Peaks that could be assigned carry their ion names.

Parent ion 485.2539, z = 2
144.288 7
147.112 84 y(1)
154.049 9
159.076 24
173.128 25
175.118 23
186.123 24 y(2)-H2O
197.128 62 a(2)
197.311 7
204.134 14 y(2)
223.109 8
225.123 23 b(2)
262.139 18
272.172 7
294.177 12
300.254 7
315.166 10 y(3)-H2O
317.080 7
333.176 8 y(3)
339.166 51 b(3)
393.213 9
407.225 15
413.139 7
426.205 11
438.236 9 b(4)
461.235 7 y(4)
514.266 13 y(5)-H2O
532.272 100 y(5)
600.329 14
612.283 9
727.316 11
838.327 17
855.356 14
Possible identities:
1. [Gln->pyro-Glu]-QINVAQEGK (secure, 99%)
Elemental formula: C41H68N12O15 | Calculated mass: 968.4927 Da

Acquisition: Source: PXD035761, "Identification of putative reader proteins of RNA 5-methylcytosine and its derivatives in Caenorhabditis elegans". The biological source of the sample is Caenorhabditis elegans. The sample: material: whole worm lysate, RNA bait pulldown; time: gravid adult; medium: NGM plates with E. coli HB101. The digest was prepared with trypsin. The mass spectrometer was Q Exactive. Charge deconvolution was applied to those fragments whose charge was readable.